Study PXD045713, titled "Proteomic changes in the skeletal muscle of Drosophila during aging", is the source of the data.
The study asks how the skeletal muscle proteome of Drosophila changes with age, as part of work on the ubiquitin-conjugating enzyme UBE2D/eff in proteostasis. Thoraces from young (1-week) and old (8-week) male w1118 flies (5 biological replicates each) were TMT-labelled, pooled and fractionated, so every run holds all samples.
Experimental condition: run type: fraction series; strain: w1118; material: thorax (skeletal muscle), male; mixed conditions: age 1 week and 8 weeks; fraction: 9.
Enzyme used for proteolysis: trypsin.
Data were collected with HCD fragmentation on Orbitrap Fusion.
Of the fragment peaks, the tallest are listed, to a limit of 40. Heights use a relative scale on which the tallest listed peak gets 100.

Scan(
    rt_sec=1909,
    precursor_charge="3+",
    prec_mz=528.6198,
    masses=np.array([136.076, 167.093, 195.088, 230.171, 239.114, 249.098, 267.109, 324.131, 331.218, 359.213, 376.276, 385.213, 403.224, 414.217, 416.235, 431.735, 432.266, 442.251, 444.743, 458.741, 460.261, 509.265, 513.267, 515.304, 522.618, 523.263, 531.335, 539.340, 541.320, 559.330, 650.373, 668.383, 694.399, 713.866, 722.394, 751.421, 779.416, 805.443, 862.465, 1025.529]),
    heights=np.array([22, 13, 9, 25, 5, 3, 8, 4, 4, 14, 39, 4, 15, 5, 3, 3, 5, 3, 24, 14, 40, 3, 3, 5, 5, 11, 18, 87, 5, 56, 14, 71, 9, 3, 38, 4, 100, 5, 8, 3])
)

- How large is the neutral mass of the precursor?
  Result 1582.838 Da; calc: (m/z − 1.00728) × 3.

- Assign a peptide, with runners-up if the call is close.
  1. [TMT6plex]-ETVYGHEYK[TMT6plex], 0.99

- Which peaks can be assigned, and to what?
  376.28 y1 | 539.34 y2 | 668.38 y3 | 805.44 y4 | 403.22 y4++ | 862.47 y5 | 431.74 y5++ | 1025.53 y6 | 513.27 y6++ | 359.21 b1 | 460.26 b2 | 559.33 b3 | 722.39 b4 | 779.42 b5 | 458.74 b6++ | 523.26 b7++ | 650.37 y3-H2O | 442.25 b2-H2O | 541.32 b3-H2O | 331.22 a1 | 432.27 a2 | 531.34 a3 | 694.40 a4 | 751.42 a5 | 522.62 prec-H2O+++ | 167.09 internal-GH-CO | 195.09 internal-GH | 239.11 internal-HE-CO | 249.10 internal-HE-H2O | 267.11 internal-HE | 324.13 internal-GHE | 136.08 immonium Y | 230.17 whole tag

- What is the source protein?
  Uncharacterized protein, isoform E (Dmel\CG12814, A0A0B4KFK4), residues 167 to 175; it is shared, with other genes numbering 1.